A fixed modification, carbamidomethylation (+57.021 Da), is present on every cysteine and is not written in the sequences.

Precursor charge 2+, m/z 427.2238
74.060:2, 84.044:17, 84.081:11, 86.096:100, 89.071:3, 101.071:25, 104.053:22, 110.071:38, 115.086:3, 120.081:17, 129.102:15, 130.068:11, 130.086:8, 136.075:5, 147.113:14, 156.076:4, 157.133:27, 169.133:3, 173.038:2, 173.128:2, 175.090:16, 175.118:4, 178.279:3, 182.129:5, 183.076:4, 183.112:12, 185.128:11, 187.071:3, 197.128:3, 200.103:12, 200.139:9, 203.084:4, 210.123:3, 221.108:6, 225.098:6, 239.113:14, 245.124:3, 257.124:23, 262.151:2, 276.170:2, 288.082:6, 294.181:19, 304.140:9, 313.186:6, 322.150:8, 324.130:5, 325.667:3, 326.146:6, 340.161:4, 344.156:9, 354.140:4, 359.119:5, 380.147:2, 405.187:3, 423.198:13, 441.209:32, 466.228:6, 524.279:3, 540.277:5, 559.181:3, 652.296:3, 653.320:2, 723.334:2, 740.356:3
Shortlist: {"LSEYVSR": "80%", "none of these": "20%"}
Observed mass: 852.433 Da
Ion assignments: y1 175.118, y2 262.151, y4 524.279, y5 653.320, y6 740.356, y2-NH3 245.124, y6-NH3 723.334, b2-H2O 183.112, a2 173.128, internal-SEY 380.147, immonium E-H2O 84.044, immonium L/I 86.096, immonium Y 136.075

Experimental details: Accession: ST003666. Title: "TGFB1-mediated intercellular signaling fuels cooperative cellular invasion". Source species: Homo sapiens. The sample: material: conditioned medium; strain: leader subpopulation. Digestion of the proteins employed trypsin. The fragmentation method was HCD, and the measurements were made on Thermo Orbitrap Fusion Lumos Tribrid.